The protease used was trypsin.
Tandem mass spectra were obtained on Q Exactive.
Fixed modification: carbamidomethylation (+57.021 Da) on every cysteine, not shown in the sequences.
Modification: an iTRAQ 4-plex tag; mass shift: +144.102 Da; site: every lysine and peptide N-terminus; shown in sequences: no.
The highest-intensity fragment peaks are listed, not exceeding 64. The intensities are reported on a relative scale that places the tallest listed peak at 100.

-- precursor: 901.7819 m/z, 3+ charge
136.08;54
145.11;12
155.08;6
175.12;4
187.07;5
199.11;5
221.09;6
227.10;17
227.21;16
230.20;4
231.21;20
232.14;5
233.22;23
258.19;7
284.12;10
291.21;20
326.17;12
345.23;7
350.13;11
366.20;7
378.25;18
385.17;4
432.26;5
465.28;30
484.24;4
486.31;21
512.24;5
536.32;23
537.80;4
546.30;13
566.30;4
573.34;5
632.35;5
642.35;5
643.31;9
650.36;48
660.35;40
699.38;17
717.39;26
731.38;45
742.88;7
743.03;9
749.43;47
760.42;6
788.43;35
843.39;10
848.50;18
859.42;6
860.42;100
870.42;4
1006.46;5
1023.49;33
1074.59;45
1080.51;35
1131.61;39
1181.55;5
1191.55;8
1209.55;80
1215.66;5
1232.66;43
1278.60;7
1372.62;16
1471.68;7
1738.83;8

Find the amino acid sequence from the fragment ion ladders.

The precursor is at m/z 901.7819, its charge is 3+, and its neutral mass is 2702.324 Da.

From the C-terminus, the y series, with water plus one proton (19.018) as its origin:
y1 291.21: +272.19 = K(+144.10)
y2 378.25: +87.04 = S
y3 465.28: +87.03 = S
y4 536.32: +71.04 = A
y5 650.36: +114.04 = N
y6 749.43: +99.07 = V
y7 848.50: +99.07 = V
y9 1074.59: +226.09 = possibly E + P
y10 1131.61: +57.02 = G
y11 1232.66: +101.05 = T
The whole peptide (MH+) lies 1470.67 above the last y ion, matching an open gap

b series, read from the N-terminus, starting from a proton (1.007):
b1 232.14: +231.13 = S with the terminal +144.10
b2 345.23: +113.09 = L/I
b3 432.26: +87.03 = S
b4 546.30: +114.04 = N
b5 660.35: +114.05 = N
b6 731.38: +71.03 = A
b7 860.42: +129.04 = E
b8 1023.49: +163.07 = Y
b9 1080.51: +57.02 = G
b10 1209.55: +129.04 = E
b11 1372.62: +163.07 = Y
b12 1471.68: +99.06 = V

From these steps alone: SLSNNAEYGEYVTG<gap 226.09>VVNASSK. Read L as L or I.

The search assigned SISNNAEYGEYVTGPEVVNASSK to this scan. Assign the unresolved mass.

- PE: calculated 226.095, observed 226.09
The whole peptide comes to 2702.328 Da, against 2702.324 measured.

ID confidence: firm, 99%
Explained peaks:
- imm(Y), 136.08
- tag ion, 145.11
- internal GP, 155.08
- internal GE, 187.07
- internal PE-CO, 199.11
- internal YG, 221.09
- internal PE, 227.10
- b1, 232.14
- internal GPE, 284.12
- y1, 291.21
- internal PEV, 326.17
- b2, 345.23
- internal EYG, 350.13
- y2, 378.25
- internal TGPE, 385.17
- b3, 432.26
- y3, 465.28
- y4, 536.32
- y9 2+, 537.80
- b4, 546.30
- y5-H2O, 632.35
- y5, 650.36
- b5, 660.35
- b6, 731.38
- y6, 749.43
- b7-NH3, 843.39
- y7, 848.50
- b7, 860.42
- b8-NH3, 1006.46
- b8, 1023.49
- y9, 1074.59
- b9, 1080.51
- y10, 1131.61
- a10, 1181.55
- b10-H2O, 1191.55
- b10, 1209.55
- y11, 1232.66
- b11, 1372.62
- b12, 1471.68